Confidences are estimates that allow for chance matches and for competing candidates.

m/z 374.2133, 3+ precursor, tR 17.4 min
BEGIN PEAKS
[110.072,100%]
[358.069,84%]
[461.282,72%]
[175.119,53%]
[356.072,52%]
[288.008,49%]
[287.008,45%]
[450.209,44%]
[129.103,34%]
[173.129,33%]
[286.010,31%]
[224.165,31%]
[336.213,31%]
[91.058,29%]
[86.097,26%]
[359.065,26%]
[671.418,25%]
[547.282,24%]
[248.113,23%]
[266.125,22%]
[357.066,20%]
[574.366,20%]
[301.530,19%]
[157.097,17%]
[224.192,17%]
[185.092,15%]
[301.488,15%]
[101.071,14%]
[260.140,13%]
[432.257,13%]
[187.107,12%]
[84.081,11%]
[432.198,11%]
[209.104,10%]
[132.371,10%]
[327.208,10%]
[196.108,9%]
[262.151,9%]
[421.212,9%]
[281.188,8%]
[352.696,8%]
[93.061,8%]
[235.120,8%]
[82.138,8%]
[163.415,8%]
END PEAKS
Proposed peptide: GAHPSPLSAKR (confidence 99%)
PTMs: none | Chemical formula: C48H81N17O14 | Calculated monoisotopic mass: 1119.6149 Da | Precursor error: +2.8 ppm | Bonds covered: 5 of 10 | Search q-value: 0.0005
Labelled peaks:
110.07  H immonium
461.28  y4
175.12  y1
450.21  b5
336.21  y6^2+
86.10  L/I immonium
671.42  y6
248.11  b3-H2O
266.13  b3
574.37  y5
101.07  a2
84.08  K-NH3 immonium
432.20  b5-H2O
327.21  y6-H2O^2+

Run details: The sample was prepared from Streptomyces peucetius subsp. caesius. Digested with trypsin. Tandem mass spectra were obtained on Q Exactive HF by means of HCD fragmentation.